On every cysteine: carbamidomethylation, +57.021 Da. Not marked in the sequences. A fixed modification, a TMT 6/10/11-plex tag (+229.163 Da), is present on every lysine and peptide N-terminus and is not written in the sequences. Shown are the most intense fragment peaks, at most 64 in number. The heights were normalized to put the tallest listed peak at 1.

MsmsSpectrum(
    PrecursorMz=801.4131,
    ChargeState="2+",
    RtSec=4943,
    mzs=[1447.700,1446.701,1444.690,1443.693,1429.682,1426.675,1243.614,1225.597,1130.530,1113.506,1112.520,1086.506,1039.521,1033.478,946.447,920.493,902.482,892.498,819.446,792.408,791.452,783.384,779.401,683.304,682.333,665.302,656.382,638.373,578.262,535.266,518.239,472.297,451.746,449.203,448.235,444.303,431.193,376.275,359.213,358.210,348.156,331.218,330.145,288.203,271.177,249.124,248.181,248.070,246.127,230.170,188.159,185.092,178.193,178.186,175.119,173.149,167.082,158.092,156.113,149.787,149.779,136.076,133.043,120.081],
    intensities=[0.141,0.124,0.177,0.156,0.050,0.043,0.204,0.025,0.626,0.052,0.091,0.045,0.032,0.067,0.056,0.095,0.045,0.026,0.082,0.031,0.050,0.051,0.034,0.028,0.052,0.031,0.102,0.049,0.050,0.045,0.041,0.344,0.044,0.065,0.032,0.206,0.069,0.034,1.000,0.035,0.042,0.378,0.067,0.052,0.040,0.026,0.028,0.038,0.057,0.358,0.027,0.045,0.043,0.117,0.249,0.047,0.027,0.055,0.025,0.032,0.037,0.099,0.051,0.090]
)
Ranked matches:
1. EIPSYTFSCIR - confident, 99%
Share of listed intensity explained: 78% | Bonds covered: 10 of 10 | Source protein: Extracellular matrix protein 2 (ECM2, O94769) | Measured neutral mass: 1600.812 Da
Annotated peaks: 120.081 immonium F | 133.043 immonium C(cam) | 136.076 immonium Y | 158.092 y1-NH3 | 167.082 int. PS-H2O | 175.119 y1 | 185.092 int. PS | 230.170 cleaved tag | 248.070 int. SC | 249.124 int. TF | 271.177 y2-NH3 | 288.203 y2 | 330.145 int. PSY-H2O | 331.218 a1 | 348.156 int. PSY | 359.213 b1 | 444.303 a2 | 448.235 y3 | 449.203 int. PSYT | 472.297 b2 | 518.239 y4-NH3 | 535.266 y4 | 638.373 b4-H2O | 656.382 b4 | 665.302 y5-NH3 | 682.333 y5 | 683.304 int. PSYTFS | 783.384 y6 | 791.452 a5 | 792.408 prec-H2O++ | 819.446 b5 | 892.498 a6 | 902.482 b6-H2O | 920.493 b6 | 946.447 y7 | 1033.478 y8 | 1112.520 y9-H2O | 1113.506 y9-NH3 | 1130.530 y9 | 1225.597 y10-H2O | 1243.614 y10

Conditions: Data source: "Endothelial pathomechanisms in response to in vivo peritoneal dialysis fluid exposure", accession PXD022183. The analysed material came from Homo sapiens. Enzymatic digestion was performed using trypsin. Instrument: Q Exactive, HCD.